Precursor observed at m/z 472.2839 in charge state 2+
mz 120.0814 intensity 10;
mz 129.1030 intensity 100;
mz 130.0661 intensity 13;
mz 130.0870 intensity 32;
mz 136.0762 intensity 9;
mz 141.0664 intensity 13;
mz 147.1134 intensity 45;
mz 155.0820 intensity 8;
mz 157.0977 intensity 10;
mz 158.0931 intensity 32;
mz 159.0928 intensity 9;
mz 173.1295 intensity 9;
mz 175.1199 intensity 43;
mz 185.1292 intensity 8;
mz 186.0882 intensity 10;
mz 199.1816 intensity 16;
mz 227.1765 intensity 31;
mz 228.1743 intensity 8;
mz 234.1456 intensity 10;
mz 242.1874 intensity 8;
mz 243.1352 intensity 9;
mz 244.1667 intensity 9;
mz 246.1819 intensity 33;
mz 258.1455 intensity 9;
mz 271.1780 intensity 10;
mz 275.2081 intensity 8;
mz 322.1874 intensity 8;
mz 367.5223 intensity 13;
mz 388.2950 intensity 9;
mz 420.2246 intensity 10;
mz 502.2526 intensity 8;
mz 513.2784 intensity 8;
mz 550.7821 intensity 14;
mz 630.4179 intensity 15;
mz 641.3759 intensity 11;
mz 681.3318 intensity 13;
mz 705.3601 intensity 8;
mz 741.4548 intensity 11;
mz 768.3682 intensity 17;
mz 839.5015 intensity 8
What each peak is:
m/z 147.1134: y1 +K
m/z 275.2081: y2 +K
m/z 388.2950: y3 +L
m/z 630.4179: y5 +LE
m/z 186.0882: b2 +NA
m/z 129.1030: y1-H2O
m/z 130.0870: y1-NH3
m/z 741.4548: y6-NH3
m/z 158.0931: a2
Top candidate: NAQLELKK (prob. 99%)
Monoisotopic mass: 942.5498 Da
Intensity explained: 40%
Cleavages seen: 5 of 7
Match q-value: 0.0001
Order not shown by the fragments: N1-A2, L4-E5

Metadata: This one is from Homo sapiens. Conditions of this sample: strain: HEK293T; material: cells; genotype: SFB tag knock-in at endogenous RIF1 N-terminus; treatment: bait: SFB-RIF1; extract: chromatin fraction, tandem affinity purification. Enzyme used for proteolysis: trypsin. Instrument: Q Exactive HF, HCD.